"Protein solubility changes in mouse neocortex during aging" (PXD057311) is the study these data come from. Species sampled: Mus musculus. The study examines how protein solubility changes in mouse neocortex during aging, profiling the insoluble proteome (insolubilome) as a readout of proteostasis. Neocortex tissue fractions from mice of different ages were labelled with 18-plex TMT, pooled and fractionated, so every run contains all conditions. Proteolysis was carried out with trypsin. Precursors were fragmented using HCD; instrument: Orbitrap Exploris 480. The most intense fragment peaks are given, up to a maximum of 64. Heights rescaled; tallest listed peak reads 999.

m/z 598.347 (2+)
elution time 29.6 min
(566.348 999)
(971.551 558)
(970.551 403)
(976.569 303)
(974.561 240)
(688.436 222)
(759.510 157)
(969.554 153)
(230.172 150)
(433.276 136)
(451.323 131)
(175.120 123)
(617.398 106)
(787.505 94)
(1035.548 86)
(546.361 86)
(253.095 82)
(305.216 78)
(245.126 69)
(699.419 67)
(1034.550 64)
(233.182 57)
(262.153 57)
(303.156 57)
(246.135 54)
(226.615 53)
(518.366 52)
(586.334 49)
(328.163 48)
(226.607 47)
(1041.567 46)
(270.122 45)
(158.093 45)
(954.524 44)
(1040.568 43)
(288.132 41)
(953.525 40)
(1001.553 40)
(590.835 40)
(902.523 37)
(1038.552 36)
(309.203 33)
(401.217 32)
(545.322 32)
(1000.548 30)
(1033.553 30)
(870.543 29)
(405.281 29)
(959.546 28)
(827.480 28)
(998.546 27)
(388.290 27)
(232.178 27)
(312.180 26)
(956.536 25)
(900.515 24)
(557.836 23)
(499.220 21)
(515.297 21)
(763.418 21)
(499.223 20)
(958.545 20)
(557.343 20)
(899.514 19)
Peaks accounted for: 175.120 y1 +R; 262.153 y2 +S; 763.418 y7; 433.276 b1 +(tmtpro)-Q; 546.361 b2 +I; 617.398 b3 +A; 688.436 b4 +A; 787.505 b5 +V; 158.093 y1-NH3; 245.126 y2-NH3; 515.297 y5-CH4SO; 586.334 y6-CH4SO; 699.419 y7-CH4SO; 870.543 b6-CH4SO; 405.281 a1; 518.366 a2; 759.510 a5; 566.348 p-CH4SO^2+; 305.216 cleaved tag
Candidate sequences:
1. (tmtpro)-QIAAVM(ox)SR	0.99
Modified residues: a TMTpro tag on the N-terminus and oxidation on M6; Calculated mass: 1194.6715 Da; Explained intensity: 42%; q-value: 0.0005; Protein's organism: Mus musculus; Residues the ladder does not order: none